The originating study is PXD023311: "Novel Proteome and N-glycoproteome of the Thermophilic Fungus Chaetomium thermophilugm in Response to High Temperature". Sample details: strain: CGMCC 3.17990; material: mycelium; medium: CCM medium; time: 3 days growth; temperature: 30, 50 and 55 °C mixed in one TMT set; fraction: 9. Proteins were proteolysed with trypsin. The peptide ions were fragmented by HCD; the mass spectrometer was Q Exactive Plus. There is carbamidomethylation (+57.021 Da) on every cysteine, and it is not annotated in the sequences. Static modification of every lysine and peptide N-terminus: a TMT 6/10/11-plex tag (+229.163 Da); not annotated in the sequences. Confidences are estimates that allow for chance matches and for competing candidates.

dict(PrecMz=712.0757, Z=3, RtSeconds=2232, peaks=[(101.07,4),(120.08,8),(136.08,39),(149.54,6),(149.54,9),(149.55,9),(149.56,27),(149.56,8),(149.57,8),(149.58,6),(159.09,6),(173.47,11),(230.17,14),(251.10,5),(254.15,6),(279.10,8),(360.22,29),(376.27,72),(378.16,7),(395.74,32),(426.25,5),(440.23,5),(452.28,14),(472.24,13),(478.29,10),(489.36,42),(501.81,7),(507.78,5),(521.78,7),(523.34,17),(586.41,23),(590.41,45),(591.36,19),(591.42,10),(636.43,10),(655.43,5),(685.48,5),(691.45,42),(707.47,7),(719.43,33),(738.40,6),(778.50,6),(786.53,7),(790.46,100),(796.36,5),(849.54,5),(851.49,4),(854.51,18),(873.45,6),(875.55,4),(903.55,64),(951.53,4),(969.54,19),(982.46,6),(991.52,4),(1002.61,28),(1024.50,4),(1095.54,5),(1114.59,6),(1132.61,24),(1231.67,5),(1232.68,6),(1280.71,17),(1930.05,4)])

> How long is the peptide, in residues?
14 residues long.

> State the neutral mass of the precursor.
2133.205 Da [(m/z − 1.00728) × 3].

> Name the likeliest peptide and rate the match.
- TFIQAIVYN[Deamidated]YTTLK (very strong, 99%)

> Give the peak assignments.
y1+ at 376.27 | y2+ at 489.36 | y3+ at 590.41 | y4+ at 691.45 | y5+ at 854.51 | y6+ at 969.54 | y7+ at 1132.61 | y8+ at 1231.67 | b2+ at 478.29 | b3+ at 591.36 | b4+ at 719.43 | b5+ at 790.46 | b6+ at 903.55 | b7+ at 1002.61 | b9+ at 1280.71 | y6-H2O+ at 951.53 | y7-H2O+ at 1114.59 | a6+ at 875.55 | int(YN[Deamidated]-CO) at 251.10 | int(YN[Deamidated]) at 279.10 | int(VYN[Deamidated]) at 378.16 | imm Q at 101.07 | imm F at 120.08 | imm Y at 136.08 | whole tag at 230.17 | y8+ isotope at 1232.68